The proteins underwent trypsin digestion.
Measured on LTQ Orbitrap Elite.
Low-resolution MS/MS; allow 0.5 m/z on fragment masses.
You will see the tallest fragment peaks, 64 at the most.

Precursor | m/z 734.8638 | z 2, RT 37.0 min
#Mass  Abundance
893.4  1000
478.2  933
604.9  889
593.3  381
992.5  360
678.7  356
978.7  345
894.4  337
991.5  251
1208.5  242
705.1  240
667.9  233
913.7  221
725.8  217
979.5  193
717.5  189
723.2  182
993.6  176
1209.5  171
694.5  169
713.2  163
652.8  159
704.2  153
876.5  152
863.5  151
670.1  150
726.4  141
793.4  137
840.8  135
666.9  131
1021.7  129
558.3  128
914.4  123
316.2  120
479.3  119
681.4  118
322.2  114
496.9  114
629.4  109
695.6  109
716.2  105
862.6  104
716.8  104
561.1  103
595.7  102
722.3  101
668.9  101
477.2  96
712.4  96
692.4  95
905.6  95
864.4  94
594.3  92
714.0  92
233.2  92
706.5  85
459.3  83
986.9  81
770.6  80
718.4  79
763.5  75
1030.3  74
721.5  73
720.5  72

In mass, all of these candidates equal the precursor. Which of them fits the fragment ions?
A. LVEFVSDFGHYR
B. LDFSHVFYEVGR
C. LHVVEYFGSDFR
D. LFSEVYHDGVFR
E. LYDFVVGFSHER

Pick D, LFSEVYHDGVFR.

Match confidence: secure, 99%
Ion assignments:
  322.2 y2
  478.2 y4
  593.3 y5
  893.4 y7
  992.5 y8
  496.9 y8++
  1208.5 y10
  604.9 y10++
  678.7 y11++
  477.2 b4
  876.5 b7
  991.5 b8
  459.3 b4-H2O
  558.3 b5-H2O
  721.5 b6-H2O
  1030.3 b9-H2O
  233.2 a2
  725.8 p-H2O++
  479.3 y4 isotope
  594.3 y5 isotope
  894.4 y7 isotope
  993.6 y8 isotope
  1209.5 y10 isotope